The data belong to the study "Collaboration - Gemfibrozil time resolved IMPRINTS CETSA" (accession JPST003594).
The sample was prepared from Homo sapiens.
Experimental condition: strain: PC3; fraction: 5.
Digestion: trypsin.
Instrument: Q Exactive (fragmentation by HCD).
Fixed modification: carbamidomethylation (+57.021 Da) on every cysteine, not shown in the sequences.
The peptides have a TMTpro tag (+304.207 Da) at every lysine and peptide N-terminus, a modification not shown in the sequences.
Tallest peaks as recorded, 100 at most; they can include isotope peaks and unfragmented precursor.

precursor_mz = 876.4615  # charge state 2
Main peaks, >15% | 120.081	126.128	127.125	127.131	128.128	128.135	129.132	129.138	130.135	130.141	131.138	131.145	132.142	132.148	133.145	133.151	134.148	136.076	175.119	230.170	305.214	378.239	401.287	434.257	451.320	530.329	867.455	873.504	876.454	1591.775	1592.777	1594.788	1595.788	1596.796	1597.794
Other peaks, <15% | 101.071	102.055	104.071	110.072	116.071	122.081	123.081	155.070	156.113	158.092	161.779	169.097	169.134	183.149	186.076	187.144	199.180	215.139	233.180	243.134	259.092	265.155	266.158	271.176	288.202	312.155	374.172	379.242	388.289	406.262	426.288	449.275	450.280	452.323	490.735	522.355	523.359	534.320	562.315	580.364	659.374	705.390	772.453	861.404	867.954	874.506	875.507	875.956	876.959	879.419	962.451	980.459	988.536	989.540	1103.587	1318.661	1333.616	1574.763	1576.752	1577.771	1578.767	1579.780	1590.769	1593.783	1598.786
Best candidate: EQW[Oxidation]DTIEELIR (highly likely, 90%)
Precursor mass error: +1.3 ppm
Bond coverage: 10 of 10
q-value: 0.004
From protein: 2,4-dienoyl-CoA reductase [(3E)-enoyl-CoA-producing], mitochondrial (DECR1, Q16698)
Location: 320-330
Neutral mass: 1750.908 Da
Stretches of unproven order: none
Marked peaks:
* 175.12 = y1
* 288.20 = y2
* 401.29 = y3
* 530.33 = y4
* 659.37 = y5
* 772.45 = y6
* 873.50 = y7
* 988.54 = y8
* 1318.66 = y10
* 434.26 = b1
* 562.32 = b2
* 879.42 = b4
* 980.46 = b5
* 158.09 = y1-NH3
* 271.18 = y2-NH3
* 861.40 = b4-H2O
* 962.45 = b5-H2O
* 1333.62 = b8-H2O
* 406.26 = a1
* 534.32 = a2
* 867.46 = p-H2O^2
* 876.45 = p^2
* 101.07 = imm. Q
* 102.06 = imm. E
* 305.21 = tag ion
* 126.13 = reporter ion
* 127.13 = reporter ion
* 127.13 = reporter ion
* 128.13 = reporter ion
* 128.14 = reporter ion
* 129.13 = reporter ion
* 129.14 = reporter ion
* 130.14 = reporter ion
* 130.14 = reporter ion
* 131.14 = reporter ion
* 131.15 = reporter ion
* 132.14 = reporter ion
* 132.15 = reporter ion
* 133.15 = reporter ion
* 133.15 = reporter ion
* 134.15 = reporter ion
* 867.95 = p-H2O^2 isotope
* 874.51 = y7 isotope
* 875.51 = y7 2nd isotope
* 876.96 = p^2 isotope
* 989.54 = y8 isotope